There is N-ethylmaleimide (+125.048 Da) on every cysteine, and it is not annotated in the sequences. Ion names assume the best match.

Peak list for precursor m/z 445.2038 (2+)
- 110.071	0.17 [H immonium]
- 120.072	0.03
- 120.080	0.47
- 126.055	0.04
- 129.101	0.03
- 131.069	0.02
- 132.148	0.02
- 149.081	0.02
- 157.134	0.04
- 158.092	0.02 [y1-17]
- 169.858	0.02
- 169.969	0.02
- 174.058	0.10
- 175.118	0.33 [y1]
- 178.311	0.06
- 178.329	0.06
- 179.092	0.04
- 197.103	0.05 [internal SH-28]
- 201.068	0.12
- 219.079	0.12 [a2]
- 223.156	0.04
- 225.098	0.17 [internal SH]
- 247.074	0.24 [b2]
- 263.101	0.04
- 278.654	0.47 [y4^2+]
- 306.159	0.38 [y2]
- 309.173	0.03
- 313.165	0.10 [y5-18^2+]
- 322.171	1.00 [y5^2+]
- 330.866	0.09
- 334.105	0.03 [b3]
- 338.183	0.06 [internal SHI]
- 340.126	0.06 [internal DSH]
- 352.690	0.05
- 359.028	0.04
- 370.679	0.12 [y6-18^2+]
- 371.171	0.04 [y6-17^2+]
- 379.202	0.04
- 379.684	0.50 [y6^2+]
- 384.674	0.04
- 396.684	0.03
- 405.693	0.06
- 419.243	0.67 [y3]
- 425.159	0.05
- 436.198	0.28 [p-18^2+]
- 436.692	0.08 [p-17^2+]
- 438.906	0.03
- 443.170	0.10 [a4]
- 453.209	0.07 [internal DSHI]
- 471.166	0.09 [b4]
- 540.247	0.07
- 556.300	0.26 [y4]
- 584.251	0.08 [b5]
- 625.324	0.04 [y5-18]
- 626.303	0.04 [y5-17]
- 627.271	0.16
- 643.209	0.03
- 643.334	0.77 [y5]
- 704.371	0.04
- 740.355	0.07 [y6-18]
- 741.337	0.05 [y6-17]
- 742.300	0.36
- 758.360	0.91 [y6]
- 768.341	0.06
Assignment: MDSHIMR
Match probability: 0.99
Close rivals: -
Modified residues: none | Formula: C35H60N12O11S2 | Error: -1.7 ppm | Intensity explained: 76% | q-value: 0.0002 | Precursor neutral mass: 888.393 Da | Stretches of unproven order: none

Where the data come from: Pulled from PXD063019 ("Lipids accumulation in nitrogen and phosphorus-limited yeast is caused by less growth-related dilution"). Organisms in this study: Yarrowia lipolytica and Rhodotorula toruloides. Sample conditions: strain: IFO0880; material: cells; method: label-free data-dependent acquisition, Orbitrap Fusion Lumos. Digestion of the proteins employed trypsin. The spectra were recorded with HCD fragmentation.